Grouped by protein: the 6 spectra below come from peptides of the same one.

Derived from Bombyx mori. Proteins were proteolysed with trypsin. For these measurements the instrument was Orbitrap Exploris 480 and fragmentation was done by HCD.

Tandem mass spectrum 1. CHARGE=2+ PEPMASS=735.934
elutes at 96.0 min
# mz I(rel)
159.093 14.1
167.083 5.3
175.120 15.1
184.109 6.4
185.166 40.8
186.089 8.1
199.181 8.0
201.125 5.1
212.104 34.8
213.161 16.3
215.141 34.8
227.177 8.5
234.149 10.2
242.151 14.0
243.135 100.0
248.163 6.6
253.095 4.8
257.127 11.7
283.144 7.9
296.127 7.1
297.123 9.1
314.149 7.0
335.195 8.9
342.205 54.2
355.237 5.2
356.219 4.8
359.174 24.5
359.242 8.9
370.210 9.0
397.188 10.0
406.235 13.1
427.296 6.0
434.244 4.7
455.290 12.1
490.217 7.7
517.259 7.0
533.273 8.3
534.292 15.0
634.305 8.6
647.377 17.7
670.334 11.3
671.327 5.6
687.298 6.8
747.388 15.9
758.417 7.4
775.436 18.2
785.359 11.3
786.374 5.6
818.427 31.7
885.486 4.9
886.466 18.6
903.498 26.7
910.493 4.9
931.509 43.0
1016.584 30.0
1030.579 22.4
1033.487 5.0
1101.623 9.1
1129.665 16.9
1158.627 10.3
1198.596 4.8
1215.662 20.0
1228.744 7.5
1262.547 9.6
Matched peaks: internal VL-CO (185.166); internal LL-CO (199.181); internal VL (213.161); a2 (215.141); internal LL (227.177); y2 (234.149); internal LQ (242.151); b2 (243.135); y3 (335.195); b3 (342.205); internal LLQ (355.237); internal LQQ (370.210); y4 (406.235); a4 (427.296); b4 (455.290); y5 (534.292); y6 (647.377); y7-NH3 (758.417); y7 (775.436); y8-H2O (885.486); y8-NH3 (886.466); y8 (903.498); y9 (1016.584); y10 (1129.665); y11 (1228.744)
Putative IDs:
- LEVLLQQLQATSK - 0.99
Probable second peptide in the scan: AGQGGAVLALC[Carbamidomethyl]DALR (2+), giving y1 (175.120); b3 (257.127); b4 (314.149); y3 (359.242); y5 (634.305); y6 (747.388); y7 (818.427); y8 (931.509); y9 (1030.579); y10 (1101.623); y12 (1215.662)

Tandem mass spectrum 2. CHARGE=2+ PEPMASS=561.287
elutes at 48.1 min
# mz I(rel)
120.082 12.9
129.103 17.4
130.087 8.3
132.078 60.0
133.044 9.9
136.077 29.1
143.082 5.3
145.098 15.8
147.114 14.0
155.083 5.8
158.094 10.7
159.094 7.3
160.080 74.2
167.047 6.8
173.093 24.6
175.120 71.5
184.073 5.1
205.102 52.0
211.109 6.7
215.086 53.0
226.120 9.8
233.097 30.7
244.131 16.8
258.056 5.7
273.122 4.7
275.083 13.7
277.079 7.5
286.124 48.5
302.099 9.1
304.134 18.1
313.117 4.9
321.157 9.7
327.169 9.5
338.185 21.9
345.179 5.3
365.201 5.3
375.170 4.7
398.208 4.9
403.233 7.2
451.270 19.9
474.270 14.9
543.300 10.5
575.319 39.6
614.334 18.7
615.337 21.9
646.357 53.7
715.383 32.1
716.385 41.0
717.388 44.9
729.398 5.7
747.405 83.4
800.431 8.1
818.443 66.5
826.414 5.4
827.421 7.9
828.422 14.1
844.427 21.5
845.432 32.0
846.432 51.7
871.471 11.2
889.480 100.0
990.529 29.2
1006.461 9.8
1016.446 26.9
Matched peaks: internal AA (143.082); internal TA-CO (145.098); internal TA-H2O (155.083); y1-NH3 (158.094); internal TA (173.093); y1 (175.120); a2 (205.102); b2-H2O (215.086); internal TAA-H2O (226.120); b2 (233.097); internal TAA (244.131); y2-NH3 (273.122); b3-H2O (286.124); b3 (304.134); internal TAAT (345.179); y7-H2O++ (365.201); b4 (375.170); y3 (403.233); y4 (474.270); y5 (575.319); y6 (646.357); y7-H2O (729.398); y7 (747.405); y8-H2O (800.431); y8 (818.443); y9-H2O (871.471); y9 (889.480); y10 (990.529)
Putative IDs:
- MTAATATALDR - 0.99
Probable second peptide in the scan: NC[Carbamidomethyl]ETYIYR (2+), giving b2 (275.083); y2 (338.185); y3 (451.270); y4 (614.334); y5 (715.383); y6 (844.427)

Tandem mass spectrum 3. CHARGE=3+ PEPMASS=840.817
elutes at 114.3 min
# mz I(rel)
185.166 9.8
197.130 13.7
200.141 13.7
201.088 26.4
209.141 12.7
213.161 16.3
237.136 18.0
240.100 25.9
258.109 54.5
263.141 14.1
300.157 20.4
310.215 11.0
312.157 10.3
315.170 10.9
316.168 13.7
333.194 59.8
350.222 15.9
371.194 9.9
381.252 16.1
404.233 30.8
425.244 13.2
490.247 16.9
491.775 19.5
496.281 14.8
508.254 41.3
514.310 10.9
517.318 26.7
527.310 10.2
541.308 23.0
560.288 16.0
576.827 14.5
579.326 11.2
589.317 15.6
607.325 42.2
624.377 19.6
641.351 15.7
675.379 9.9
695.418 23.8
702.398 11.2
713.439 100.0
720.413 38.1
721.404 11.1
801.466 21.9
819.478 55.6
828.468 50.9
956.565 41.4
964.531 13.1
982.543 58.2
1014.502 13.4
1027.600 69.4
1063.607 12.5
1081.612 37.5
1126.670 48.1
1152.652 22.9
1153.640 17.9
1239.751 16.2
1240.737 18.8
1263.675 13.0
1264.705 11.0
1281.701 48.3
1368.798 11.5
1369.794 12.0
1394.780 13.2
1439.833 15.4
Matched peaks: internal VL-CO (185.166); internal PV (197.130); internal AK (200.141); internal AE (201.088); internal HV-CO (209.141); internal VL (213.161); internal HV (237.136); b2-H2O (240.100); b2 (258.109); internal VY (263.141); internal VAE (300.157); internal PVL (310.215); internal DPV (312.157); internal AKD (315.170); y2-NH3 (316.168); y2 (333.194); internal IHV (350.222); b3 (371.194); internal PVLA (381.252); y3 (404.233); internal DPVL (425.244); b4-H2O (490.247); b8++ (491.775); b4 (508.254); y4 (517.318); b9++ (541.308); b10++ (576.827); a5 (579.326); b5-H2O (589.317); b5 (607.325); b11++ (641.351); b6-H2O (702.398); y6 (713.439); b6 (720.413); b7-H2O (801.466); b7 (819.478); y7 (828.468); y8 (956.565); b8-H2O (964.531); b8 (982.543); y9 (1027.600); b9-H2O (1063.607); b9 (1081.612); y10 (1126.670); b10 (1152.652); y11 (1239.751); b11-H2O (1263.675); b11 (1281.701); y12 (1368.798); y12 iso1 (1369.794); b12 (1394.780); y13 (1439.833)
Putative IDs:
- EQIHVLVYVAELVAKDPVLAWK - 0.99

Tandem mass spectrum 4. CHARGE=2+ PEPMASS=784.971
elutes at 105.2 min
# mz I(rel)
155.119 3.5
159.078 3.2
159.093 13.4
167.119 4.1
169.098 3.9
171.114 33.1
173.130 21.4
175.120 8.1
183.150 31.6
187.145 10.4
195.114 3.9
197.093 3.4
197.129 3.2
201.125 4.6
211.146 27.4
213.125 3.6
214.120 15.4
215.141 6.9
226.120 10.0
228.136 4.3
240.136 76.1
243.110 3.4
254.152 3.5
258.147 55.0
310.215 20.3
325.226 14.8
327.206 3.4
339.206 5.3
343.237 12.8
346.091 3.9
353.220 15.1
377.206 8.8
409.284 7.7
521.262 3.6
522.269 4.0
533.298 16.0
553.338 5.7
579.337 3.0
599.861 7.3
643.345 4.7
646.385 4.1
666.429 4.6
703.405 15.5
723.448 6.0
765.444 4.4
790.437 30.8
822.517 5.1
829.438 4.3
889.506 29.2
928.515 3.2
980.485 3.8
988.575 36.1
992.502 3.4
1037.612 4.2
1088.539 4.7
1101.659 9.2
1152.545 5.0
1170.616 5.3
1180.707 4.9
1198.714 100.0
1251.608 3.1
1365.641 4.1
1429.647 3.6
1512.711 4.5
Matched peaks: internal AS (159.078); b2 (171.114); internal SI-CO (173.130); internal IP-CO (183.150); internal SI (201.125); internal IP (211.146); internal GIG (228.136); b3-H2O (240.136); b3 (258.147); internal PIV (310.215); b4-H2O (353.220); y3 (377.206); internal PIVV (409.284); y5 (533.298); internal PIVVSG (553.338); y12++ (599.861); y6 (646.385); y7 (703.405); y8 (790.437); y9 (889.506); y10 (988.575); y11 (1101.659); y12-H2O (1180.707); y12 (1198.714)
Putative IDs:
- VASIPIVVSGIGVTEK - 0.99
Probable second peptide in the scan: VNLNPQLFNYC[Carbamidomethyl]YSVALM[Oxidation]HR (3+), giving y1 (175.120); b2 (214.120); b3 (327.206); y7 (829.438); y8 (992.502); y9 (1152.545); y11 (1429.647)

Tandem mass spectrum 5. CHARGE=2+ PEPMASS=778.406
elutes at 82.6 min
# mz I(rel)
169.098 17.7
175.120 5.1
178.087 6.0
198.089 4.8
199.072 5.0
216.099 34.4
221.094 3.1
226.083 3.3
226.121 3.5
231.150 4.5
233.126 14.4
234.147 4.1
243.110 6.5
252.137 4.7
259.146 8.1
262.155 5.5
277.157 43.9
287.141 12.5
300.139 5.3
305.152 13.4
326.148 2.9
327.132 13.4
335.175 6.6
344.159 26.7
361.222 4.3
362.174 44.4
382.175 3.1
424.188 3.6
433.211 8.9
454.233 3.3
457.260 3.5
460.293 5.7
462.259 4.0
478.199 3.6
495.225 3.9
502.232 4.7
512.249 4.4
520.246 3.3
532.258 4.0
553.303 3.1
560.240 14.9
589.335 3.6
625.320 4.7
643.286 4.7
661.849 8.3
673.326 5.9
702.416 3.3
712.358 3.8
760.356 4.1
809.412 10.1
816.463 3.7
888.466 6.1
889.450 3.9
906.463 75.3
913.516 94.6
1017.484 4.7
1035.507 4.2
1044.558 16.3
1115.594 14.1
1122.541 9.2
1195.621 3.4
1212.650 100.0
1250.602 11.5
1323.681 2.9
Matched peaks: internal PA (169.098); y1 (175.120); b2-H2O (198.089); b2-NH3 (199.072); b2 (216.099); internal QP (226.121); internal NQ (243.110); y2 (262.155); internal PAM (300.139); b3-H2O (326.148); b3-NH3 (327.132); b3 (344.159); y3 (361.222); b4-NH3 (424.188); internal PNLE (454.233); y8++ (457.260); y4 (460.293); b5-NH3 (495.225); b5 (512.249); internal PNLEV (553.303); y5 (589.335); b6 (643.286); y12-H2O++ (661.849); y6 (702.416); y7 (816.463); y8 (913.516); y9 (1044.558); y10 (1115.594); y11-NH3 (1195.621); y11 (1212.650); y12-NH3 (1323.681)
Putative IDs:
- TNQPAMPNLEVVSR - 0.99

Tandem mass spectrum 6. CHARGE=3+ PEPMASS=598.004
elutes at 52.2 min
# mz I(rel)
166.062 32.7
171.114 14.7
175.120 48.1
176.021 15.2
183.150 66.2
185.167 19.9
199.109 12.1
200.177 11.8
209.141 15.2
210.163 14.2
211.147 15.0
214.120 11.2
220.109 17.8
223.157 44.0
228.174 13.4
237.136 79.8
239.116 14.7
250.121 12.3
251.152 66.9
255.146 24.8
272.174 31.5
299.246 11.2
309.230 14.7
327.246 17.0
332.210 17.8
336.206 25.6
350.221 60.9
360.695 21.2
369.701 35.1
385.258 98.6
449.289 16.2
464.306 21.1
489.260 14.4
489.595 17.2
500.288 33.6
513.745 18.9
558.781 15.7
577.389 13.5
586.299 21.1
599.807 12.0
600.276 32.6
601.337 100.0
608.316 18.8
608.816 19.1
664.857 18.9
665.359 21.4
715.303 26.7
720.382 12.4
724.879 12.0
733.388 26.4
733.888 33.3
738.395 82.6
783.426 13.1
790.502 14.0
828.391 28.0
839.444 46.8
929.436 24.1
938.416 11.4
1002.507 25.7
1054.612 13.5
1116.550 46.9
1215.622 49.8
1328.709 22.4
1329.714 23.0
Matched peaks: y1 (175.120); a2 (200.177); internal VH-CO (209.141); b2-H2O (210.163); b2-NH3 (211.147); internal VN (214.120); internal HL-CO (223.157); b2 (228.174); internal VH (237.136); internal TH (239.116); internal HL (251.152); y2-NH3 (255.146); y2 (272.174); a3 (299.246); b3-H2O (309.230); b3 (327.246); internal VVH (336.206); internal VHL (350.221); y6-H2O++ (360.695); y6++ (369.701); y3 (385.258); internal VVHL (449.289); b4 (464.306); y12+++ (489.260); y12+++ iso1 (489.595); y4 (500.288); y9++ (558.781); b5 (577.389); y10-NH3++ (599.807); y5 (601.337); y10++ (608.316); y10++ iso1 (608.816); y11++ (664.857); y11++ iso1 (665.359); y6-H2O (720.382); y12-NH3++ (724.879); y12++ (733.388); y12++ iso1 (733.888); y6 (738.395); b7 (790.502); y7 (839.444); y8 (1002.507); b9 (1054.612); y9 (1116.550); y10 (1215.622); y11 (1328.709); y11 iso1 (1329.714)
Putative IDs:
- KVVHLVNYTHTDLPR - 0.99

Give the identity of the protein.
Perilipin (692833, Q2F665).

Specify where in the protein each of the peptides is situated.
TNQPAMPNLEVVSR (4-17), VASIPIVVSGIGVTEK (18-33), MTAATATALDR (129-139), EQIHVLVYVAELVAKDPVLAWK (211-232), KVVHLVNYTHTDLPR (269-283), LEVLLQQLQATSK (323-335).

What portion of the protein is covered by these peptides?
Together they cover 91 out of 373 residues (24%).